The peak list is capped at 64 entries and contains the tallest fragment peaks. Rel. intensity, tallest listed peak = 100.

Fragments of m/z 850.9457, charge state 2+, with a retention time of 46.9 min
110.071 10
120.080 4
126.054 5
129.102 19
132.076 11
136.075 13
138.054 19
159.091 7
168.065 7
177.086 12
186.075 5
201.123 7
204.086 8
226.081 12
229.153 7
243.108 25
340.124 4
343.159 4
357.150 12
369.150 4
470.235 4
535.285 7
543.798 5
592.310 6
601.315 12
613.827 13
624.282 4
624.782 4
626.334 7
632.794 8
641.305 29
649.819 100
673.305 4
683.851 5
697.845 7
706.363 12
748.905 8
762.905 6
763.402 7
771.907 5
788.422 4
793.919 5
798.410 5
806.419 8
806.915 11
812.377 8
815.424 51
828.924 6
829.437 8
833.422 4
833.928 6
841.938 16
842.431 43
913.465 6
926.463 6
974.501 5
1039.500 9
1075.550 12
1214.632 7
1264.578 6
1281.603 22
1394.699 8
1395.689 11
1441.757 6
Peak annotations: y2 +SA = 177.086, y7 = 788.422, y8 +W = 974.501, y9 +T = 1075.550, y13++ = 793.919, b2 +NQ = 243.108, b3 +N = 357.150, b4 +I = 470.235, b5 +R = 626.334, b7 +TW = 913.465, b8++ +R = 535.285, b9++ +N = 592.310, b10++ +D = 649.819, b11++ +L = 706.363, b12++ +I = 762.905, b13++ +S = 806.419, y10-NH3 = 1214.632, y12-NH3 = 1441.757, b2-NH3 = 226.081, b3-NH3 = 340.124, b10-NH3 = 1281.603, b10-NH3++ = 641.305, b11-NH3 = 1394.699, b11-NH3++ = 697.845, precursor-H2O++ = 841.938, precursor-NH3++ = 842.431, internal IS = 201.123, internal NDL = 343.159, W immonium = 159.091, b12++ M+1 = 763.402, b13++ M+1 = 806.915
Proposed peptides: {"NQNIRTWRNDLISA": 0.99}
PTMs: none
Chemical formula: C72H117N25O23
Intensity explained: 59%
Protein match: Inter-alpha-trypsin inhibitor heavy chain H2 (ITIH2, P19823)
Species: Homo sapiens
Precursor neutral mass: 1699.877 Da

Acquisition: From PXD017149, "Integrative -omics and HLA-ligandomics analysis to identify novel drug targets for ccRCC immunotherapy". Source organism: Homo sapiens. Conditions of this sample: material: tumor tissue; clinical group: clear cell renal cell carcinoma; extract: HLA class II peptides (Tü39 and L243 immunoprecipitation). Note that the peptides were measured with no protease digestion. Mass spectrometer LTQ Orbitrap, fragmentation HCD.